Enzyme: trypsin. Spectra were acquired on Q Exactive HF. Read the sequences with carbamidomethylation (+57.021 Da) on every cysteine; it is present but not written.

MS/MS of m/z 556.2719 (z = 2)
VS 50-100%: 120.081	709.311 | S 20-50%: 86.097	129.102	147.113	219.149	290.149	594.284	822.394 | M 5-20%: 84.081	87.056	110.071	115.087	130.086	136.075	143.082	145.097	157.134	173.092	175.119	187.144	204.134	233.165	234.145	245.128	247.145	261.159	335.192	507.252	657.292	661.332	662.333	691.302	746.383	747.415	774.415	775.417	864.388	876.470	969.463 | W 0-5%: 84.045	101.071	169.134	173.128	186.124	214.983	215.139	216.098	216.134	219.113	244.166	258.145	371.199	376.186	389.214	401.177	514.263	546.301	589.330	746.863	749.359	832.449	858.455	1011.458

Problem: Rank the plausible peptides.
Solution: AAFLDSGSTSR
Conf.: confident, 99%

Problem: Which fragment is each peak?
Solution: F immonium (120.08), y7+ (709.31), L/I immonium (86.10), y6+ (594.28), b3+ (290.15), y8+ (822.39), int. FL-CO (233.17), b2+ (143.08), y5+ (507.25), int. FL (261.16), a2+ (115.09), y1+ (175.12), y9+ (969.46), y7-H2O+ (691.30), int. FLD (376.19), int. AF (219.11)
Probable second peptide in the scan: REDLFITSK, 2+, precursor 554.80. Ions: y1+ (147.11), y2+ (234.15), y3+ (335.19), b3+ (401.18), b4+ (514.26), b5+ (661.33), b6+ (774.42)